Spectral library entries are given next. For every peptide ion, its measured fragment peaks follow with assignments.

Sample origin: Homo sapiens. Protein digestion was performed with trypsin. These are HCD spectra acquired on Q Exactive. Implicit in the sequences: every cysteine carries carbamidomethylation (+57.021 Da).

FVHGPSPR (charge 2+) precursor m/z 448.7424
120.0815 210 imm F
129.1029 199
130.0869 57
133.0614 126
136.0762 37
138.0669 33
147.1133 76
155.0819 27 internal GP
156.0774 60
157.1342 111
167.0935 27 internal HG-CO
171.1498 168
175.1196 95 y1
185.1293 41
187.1449 48
190.0541 24
195.0884 156 internal HG
199.1449 41
203.1035 27
219.1500 222 a2
226.1195 25
227.0671 40
230.6249 27
237.1353 49 internal VH
244.1665 33
247.1453 28 b2
253.1667 90
255.1459 56 y2-NH3
265.1541 26
270.1934 47
272.1726 54 y2
279.1516 38
316.6680 29 y6-H2O 2+
322.1514 41
324.1679 62
325.1044 40
325.6732 999 y6 2+
325.8249 25
341.2189 26
362.0289 27
366.1937 69 b3-H2O
375.2076 61 y7 2+
380.1988 24
384.2042 163 b3
404.7150 24
431.2248 32
438.2732 27
456.2581 300 y4
460.2438 31
462.7646 103
476.7626 67
482.2371 36
496.2536 34 y5-NH3
513.2800 819 y5
527.2867 118
541.2843 169
582.8027 47
591.8082 179
605.8058 99
626.3120 34
650.3391 401 y6
684.4178 47
712.3276 48
913.4232 30
Assignment confidence: high

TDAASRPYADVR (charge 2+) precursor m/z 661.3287
120.0319 22
129.1028 47
130.0866 13
131.1184 13
136.0763 13 imm Y
142.0981 12
143.0820 11 internal AA
147.1135 16
158.0929 19 y1-NH3
159.0770 11 internal AS
161.0924 15
165.3938 14
171.0773 21
175.1196 100 y1
185.0927 15
189.0878 24 a2
203.1032 13
205.4319 15
205.5189 15
213.7747 14
217.0826 29 b2
229.0937 21
240.1351 11
242.1504 17
257.1616 34 y2-NH3
272.1249 24
274.1881 999 y2
274.3167 10
288.1197 35 b3
307.1444 20
312.1320 13
337.1639 15
359.1574 11 b4
369.2249 13
373.1721 11
447.1887 13 internal PYAD
548.2590 10
553.2927 151 y10 2+
560.2798 12
594.3376 22
602.2919 33 b6
631.3196 16
633.3492 17
639.3156 25
652.3259 17 precursor-H2O 2+
665.3744 10
720.3678 44 y6
728.3780 134
779.3734 11
832.3971 117
851.3391 11
893.4122 26
946.4756 19 y8-NH3
976.4830 20
992.4864 13
1004.4457 21
1048.4722 551 b10
1079.4529 26
1093.5272 10
1147.5391 11 b11
1148.5101 18
Assignment confidence: high